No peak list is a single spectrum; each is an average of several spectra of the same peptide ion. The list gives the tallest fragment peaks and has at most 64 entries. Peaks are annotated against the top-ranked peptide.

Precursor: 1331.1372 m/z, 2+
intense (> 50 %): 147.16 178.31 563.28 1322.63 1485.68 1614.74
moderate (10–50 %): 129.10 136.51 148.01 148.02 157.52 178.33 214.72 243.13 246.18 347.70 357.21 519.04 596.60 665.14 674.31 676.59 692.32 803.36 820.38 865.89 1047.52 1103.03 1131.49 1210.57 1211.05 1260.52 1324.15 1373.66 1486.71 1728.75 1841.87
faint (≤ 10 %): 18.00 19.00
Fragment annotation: 563.28 y5, 1322.63 precursor-NH3(2+), 1614.74 b14, 692.32 y6, 246.18 y2, 1131.49 b10, 820.38 y7, 1841.87 b16, 1047.52 y9, 803.36 y7-NH3, 357.21 y3-H2O, 674.31 y6-H2O, 243.13 b2, 129.10 y1-H2O
Best match: IESENSAERDQLLENLQEGMEVK
Match confidence: 90%
PTMs: none
Molecular formula: C109H181N31O44S
Monoisotopic mass: 2660.2599 Da
Share of listed intensity explained: 44%
Bond coverage: 7 of 22
Protein match: Small ribosomal subunit protein bS1 (rpsA, P0AG67)
Position in protein: 174-196
Residues whose order the peaks leave open: I1-E2, S3-D10, Q11-E14, N15-L16, G19-E21, V22-K23

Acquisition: The sample was taken from Escherichia coli. The experiment used HCD for fragmentation.